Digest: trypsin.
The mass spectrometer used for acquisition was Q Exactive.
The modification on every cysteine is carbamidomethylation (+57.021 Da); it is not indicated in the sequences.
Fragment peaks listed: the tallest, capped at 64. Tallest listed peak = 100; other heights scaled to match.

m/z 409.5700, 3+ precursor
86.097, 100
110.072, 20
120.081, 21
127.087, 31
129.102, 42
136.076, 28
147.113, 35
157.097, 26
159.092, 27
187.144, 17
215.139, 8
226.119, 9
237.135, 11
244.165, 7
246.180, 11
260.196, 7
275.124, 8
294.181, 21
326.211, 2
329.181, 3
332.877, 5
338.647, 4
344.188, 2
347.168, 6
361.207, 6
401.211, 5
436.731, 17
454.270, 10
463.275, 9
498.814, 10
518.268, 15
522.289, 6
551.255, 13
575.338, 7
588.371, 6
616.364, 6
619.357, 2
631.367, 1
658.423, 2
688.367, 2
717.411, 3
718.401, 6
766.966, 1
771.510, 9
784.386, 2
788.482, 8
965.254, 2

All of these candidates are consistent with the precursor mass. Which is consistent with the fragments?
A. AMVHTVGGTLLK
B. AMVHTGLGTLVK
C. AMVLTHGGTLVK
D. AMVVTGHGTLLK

Final answer: A, AMVHTVGGTLLK. Matched b and y ions: 6 for A, 4 for B, 3 for C and 4 for D.

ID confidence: very high
Fragment annotation: immonium L/I (86.10); y1-H2O (129.10); y1 (147.11); immonium H (110.07); y3^2 (187.14); y9-H2O^2 (454.27); y9^2 (463.28); y8 (788.48); y2 (260.20); y6 (588.37); internal GGTL (329.18)